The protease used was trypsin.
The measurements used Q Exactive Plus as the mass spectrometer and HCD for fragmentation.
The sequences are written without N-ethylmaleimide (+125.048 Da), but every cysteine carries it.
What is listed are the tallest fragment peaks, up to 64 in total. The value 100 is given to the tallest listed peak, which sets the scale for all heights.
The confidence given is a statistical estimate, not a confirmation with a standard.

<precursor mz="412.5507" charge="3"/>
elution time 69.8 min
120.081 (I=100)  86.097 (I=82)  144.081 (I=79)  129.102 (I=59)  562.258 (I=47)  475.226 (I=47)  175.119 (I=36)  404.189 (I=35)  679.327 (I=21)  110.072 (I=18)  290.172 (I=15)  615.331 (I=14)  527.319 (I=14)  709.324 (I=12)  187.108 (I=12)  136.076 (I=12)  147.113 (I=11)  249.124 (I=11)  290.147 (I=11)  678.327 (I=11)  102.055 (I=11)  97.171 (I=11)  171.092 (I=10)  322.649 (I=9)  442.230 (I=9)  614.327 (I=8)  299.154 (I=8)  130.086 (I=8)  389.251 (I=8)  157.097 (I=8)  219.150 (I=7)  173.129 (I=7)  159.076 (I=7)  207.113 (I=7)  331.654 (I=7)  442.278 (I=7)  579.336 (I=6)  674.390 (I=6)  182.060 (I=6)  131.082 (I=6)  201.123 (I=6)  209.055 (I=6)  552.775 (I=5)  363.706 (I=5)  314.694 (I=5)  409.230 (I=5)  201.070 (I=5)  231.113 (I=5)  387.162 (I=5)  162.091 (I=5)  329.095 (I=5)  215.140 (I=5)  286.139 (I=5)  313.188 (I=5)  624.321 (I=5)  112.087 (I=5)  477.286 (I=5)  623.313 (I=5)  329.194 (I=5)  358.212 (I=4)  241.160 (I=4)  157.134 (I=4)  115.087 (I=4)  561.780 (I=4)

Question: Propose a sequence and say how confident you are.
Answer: IKGVEFSANDR (firm)

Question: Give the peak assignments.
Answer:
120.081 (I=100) [Imm-F]  86.097 (I=82) [Imm-L/I]  144.081 (I=79) [unknown]  129.102 (I=59) [int. GV-CO]  562.258 (I=47) [y5]  475.226 (I=47) [y4]  175.119 (I=36) [y1]  404.189 (I=35) [y3]  679.327 (I=21) [unknown]  110.072 (I=18) [unknown]  290.172 (I=15) [unknown]  615.331 (I=14) [unknown]  527.319 (I=14) [b5]  709.324 (I=12) [y6]  187.108 (I=12) [unknown]  136.076 (I=12) [unknown]  147.113 (I=11) [unknown]  249.124 (I=11) [unknown]  290.147 (I=11) [y2]  678.327 (I=11) [unknown]  102.055 (I=11) [Imm-E]  97.171 (I=11) [unknown]  171.092 (I=10) [unknown]  322.649 (I=9) [unknown]  442.230 (I=9) [unknown]  614.327 (I=8) [unknown]  299.154 (I=8) [unknown]  130.086 (I=8) [unknown]  389.251 (I=8) [unknown]  157.097 (I=8) [int. GV]  219.150 (I=7) [unknown]  173.129 (I=7) [unknown]  159.076 (I=7) [int. SA]  207.113 (I=7) [unknown]  331.654 (I=7) [unknown]  442.278 (I=7) [unknown]  579.336 (I=6) [unknown]  674.390 (I=6) [b6]  182.060 (I=6) [unknown]  131.082 (I=6) [int. SA-CO]  201.123 (I=6) [unknown]  209.055 (I=6) [unknown]  552.775 (I=5) [y10-H2O++]  363.706 (I=5) [unknown]  314.694 (I=5) [unknown]  409.230 (I=5) [unknown]  201.070 (I=5) [unknown]  231.113 (I=5) [unknown]  387.162 (I=5) [y3-NH3]  162.091 (I=5) [unknown]  329.095 (I=5) [unknown]  215.140 (I=5) [unknown]  286.139 (I=5) [int. GVE]  313.188 (I=5) [unknown]  624.321 (I=5) [unknown]  112.087 (I=5) [Imm-R-NH3]  477.286 (I=5) [unknown]  623.313 (I=5) [unknown]  329.194 (I=5) [unknown]  358.212 (I=4) [unknown]  241.160 (I=4) [unknown]  157.134 (I=4) [unknown]  115.087 (I=4) [unknown]  561.780 (I=4) [y10++]

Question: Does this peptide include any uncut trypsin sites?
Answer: Count: 1. Location: after K2.